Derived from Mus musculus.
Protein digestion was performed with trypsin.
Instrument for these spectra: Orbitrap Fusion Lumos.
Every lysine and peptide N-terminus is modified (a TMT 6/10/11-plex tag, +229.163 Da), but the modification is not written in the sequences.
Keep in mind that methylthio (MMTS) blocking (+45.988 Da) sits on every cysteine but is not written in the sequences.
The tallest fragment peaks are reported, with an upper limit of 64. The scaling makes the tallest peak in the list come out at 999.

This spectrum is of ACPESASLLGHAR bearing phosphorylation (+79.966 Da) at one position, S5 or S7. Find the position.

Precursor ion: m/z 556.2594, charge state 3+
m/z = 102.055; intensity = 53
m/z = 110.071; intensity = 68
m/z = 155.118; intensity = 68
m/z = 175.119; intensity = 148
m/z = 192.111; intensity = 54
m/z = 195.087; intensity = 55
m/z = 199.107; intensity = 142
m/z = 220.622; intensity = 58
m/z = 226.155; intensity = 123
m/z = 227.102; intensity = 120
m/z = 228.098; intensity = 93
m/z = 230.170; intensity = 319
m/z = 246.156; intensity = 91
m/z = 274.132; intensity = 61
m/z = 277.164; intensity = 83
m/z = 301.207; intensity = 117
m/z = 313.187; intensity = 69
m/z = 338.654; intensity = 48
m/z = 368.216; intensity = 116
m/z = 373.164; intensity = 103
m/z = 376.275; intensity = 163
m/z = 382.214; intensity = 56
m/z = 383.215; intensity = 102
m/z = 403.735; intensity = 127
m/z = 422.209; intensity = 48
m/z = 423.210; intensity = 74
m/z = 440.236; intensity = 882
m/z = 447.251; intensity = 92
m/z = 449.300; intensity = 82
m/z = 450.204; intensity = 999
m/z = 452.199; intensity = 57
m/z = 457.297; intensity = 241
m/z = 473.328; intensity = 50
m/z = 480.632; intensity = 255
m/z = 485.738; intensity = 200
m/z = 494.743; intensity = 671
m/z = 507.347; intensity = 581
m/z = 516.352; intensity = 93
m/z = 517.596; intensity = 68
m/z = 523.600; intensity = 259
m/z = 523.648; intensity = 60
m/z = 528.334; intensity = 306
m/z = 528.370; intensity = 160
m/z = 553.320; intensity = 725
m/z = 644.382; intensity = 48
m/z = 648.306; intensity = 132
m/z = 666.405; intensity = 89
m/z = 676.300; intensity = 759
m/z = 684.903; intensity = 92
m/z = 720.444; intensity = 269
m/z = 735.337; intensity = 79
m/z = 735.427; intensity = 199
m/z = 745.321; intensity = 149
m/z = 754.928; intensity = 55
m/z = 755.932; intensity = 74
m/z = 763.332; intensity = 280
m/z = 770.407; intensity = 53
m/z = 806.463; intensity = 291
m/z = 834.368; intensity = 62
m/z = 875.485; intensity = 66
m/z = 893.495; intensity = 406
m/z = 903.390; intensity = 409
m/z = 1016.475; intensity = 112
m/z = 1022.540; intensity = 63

Modification site S7, peptide ACPESAS(+79.97)LLGHAR. Ion evidence (b5 at 763.332 and b6 at 834.368) fits S7, not S5.

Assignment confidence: high
Peak annotations: imm. E (102.055), imm. H (110.071), y1 (175.119), y3(2+) (192.111), int GH (195.087), int PE-CO (199.107), y4(2+) (220.622), int PE (227.102), tag ion (230.170), y2 (246.156), y5(2+) (277.164), b1 (301.207), y7-H3PO4(2+) (368.216), y3 (383.215), y8-H3PO4(2+) (403.735), a2 (422.209), y4-NH3 (423.210), y4 (440.236), y9-H3PO4(2+) (447.251), b2 (450.204), precursor-H3PO4(3+) (523.600), y5 (553.320), a4 (648.306), y6 (666.405), b4 (676.300), a5 (735.337), y7-H3PO4 (735.427), b5-H2O (745.321), b5 (763.332), y8-H3PO4 (806.463), b6 (834.368), y9-H3PO4 (893.495), b7-H3PO4 (903.390), b8-H3PO4 (1016.475), y10-H3PO4 (1022.540)